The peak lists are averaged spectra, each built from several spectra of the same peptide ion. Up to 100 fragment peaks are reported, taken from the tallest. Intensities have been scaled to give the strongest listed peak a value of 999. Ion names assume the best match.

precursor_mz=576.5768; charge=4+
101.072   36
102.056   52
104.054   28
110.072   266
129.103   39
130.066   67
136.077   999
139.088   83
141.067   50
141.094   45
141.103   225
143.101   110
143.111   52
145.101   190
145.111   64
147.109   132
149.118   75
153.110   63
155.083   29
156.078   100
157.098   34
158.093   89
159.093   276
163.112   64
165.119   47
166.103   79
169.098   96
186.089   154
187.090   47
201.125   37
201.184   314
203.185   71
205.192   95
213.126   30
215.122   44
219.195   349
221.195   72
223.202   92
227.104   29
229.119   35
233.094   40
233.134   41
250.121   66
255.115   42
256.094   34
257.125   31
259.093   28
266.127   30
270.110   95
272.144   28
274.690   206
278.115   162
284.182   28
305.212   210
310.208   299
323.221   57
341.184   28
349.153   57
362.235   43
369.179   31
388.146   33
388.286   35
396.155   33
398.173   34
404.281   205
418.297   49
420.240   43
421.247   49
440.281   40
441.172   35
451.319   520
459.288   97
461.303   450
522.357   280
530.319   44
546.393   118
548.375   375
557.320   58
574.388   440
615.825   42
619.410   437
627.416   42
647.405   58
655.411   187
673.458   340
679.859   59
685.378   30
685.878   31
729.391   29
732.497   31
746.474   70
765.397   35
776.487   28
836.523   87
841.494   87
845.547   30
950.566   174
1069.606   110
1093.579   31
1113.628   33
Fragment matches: 451.319: y1, 522.357: y2, 619.410: y3, 310.208: y3++, 732.497: y4, 404.281: b1, 461.303: b2, 574.388: b3, 673.458: b4, 836.523: b5, 950.566: b6, 1113.628: b7, 546.393: a3, 257.125: int(ANA), 349.153: int(NYA), 388.146: int(NASD), 441.172: int(YNY), 136.077: imm. Y, 305.212: tag ion
Putative peptide: (+304.21)-VGIVYNYANASDLPAK(+304.21) - 99%
PTMs: an iTRAQ 8-plex tag on the N-terminus and an iTRAQ 8-plex tag on K16
Chemical formula: C91[13C]14H167N25[15N]2O30
Calculated mass: 2302.2783 Da
Matched intensity: 43%
Organism: Escherichia coli
Order taken from the database: A8-D12

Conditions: Source species: Escherichia coli. Spectra were acquired by HCD fragmentation.